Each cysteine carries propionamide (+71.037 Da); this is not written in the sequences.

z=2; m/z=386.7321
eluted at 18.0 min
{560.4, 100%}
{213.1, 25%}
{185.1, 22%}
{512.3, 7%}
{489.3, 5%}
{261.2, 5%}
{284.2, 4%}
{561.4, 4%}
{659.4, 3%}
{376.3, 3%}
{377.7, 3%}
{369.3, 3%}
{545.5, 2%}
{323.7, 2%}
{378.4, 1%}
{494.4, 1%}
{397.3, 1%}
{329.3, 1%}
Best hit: IVAIDNK
Confidence: near certain
Theoretical neutral mass: 771.4491 Da
Mass error: +0.8 ppm
Share of listed intensity explained: 96%
Bond coverage: 5 of 6
Precursor neutral mass: 771.450 Da
Peak assignments: {"261.2": "y2", "376.3": "y3", "489.3": "y4", "560.4": "y5", "659.4": "y6", "213.1": "b2", "284.2": "b3", "397.3": "b4", "512.3": "b5", "494.4": "b5-H2O", "185.1": "a2", "369.3": "a4", "377.7": "parent-H2O++", "561.4": "y5 13C"}

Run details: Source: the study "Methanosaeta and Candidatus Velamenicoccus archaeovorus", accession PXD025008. Experimental condition: run type: fraction series; organism: Methanosaeta and Candidatus Velamenicoccus archaeovorus (enrichment culture); material: cells; medium: methanogenic medium with limonene as carbon source; extract: 10 000 S pellet (10kS cells); fraction: gel slice 10. The enzyme used for digestion was trypsin. Data were collected with CID fragmentation on LTQ Orbitrap Velos. Fragment tolerance: 0.5 m/z.